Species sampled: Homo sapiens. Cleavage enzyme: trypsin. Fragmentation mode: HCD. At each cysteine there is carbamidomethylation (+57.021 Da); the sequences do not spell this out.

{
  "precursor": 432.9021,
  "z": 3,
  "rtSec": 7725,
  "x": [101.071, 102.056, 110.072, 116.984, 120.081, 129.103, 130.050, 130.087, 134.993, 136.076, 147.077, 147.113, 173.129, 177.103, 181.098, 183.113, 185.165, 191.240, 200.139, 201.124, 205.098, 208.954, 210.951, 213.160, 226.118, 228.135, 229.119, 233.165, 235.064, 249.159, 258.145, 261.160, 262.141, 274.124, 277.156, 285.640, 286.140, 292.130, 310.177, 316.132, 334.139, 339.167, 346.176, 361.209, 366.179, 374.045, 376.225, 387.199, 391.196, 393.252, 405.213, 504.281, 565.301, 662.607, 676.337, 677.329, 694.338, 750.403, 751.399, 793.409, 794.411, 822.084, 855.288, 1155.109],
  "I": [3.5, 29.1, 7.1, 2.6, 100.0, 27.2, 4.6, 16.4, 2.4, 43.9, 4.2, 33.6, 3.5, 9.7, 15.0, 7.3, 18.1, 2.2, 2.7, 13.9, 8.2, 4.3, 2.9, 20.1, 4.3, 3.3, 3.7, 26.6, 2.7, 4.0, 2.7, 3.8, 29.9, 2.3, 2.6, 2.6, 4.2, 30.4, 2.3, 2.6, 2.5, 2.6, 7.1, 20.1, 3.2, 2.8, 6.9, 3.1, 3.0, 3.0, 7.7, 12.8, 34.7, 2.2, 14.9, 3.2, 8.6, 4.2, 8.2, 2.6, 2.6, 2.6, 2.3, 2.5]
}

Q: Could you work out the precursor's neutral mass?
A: The neutral mass is 1295.684 Da, from (m/z − 1.00728) × 3.

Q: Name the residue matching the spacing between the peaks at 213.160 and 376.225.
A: Subtraction gives 163.065, which matches the residue mass of tyrosine (Y) (163.063).

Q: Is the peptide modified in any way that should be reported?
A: No, none to report.

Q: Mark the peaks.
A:
| m/z | ion |
|---|---|
| 120.081 | imm F |
| 136.076 | imm Y |
| 565.301 | y5 |
| 147.113 | y1 |
| 292.130 | int YQ |
| 262.141 | y2 |
| 102.056 | imm E |
| 129.103 | y1-H2O |
| 213.160 | b2 |
| 361.209 | y3 |
| 185.165 | a2 |
| 130.087 | y1-NH3 |
| 676.337 | y6-H2O |
| 201.124 | int VE-CO |
| 504.281 | b4 |
| 177.103 | int GF-CO |
| 694.338 | y6 |
| 205.098 | int GF |
| 405.213 | int LYQ |
| 376.225 | b3 |
| 286.140 | int VEG |
| 249.159 | int LY-CO |
| 229.119 | int VE |
| 101.071 | imm Q |
| 228.135 | int QV |
| 391.196 | int YQV |
| 200.139 | int QV-CO |
| 277.156 | int LY |
| 794.411 | y7 iso1 |
| 793.409 | y7 |
| 316.132 | int EGF-H2O |
| 334.139 | int EGF |

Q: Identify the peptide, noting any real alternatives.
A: {"VLYQVEGFVDK": "99%"}

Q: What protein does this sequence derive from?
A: Unconventional myosin-Ib (MYO1B, O43795), residues 519 to 529.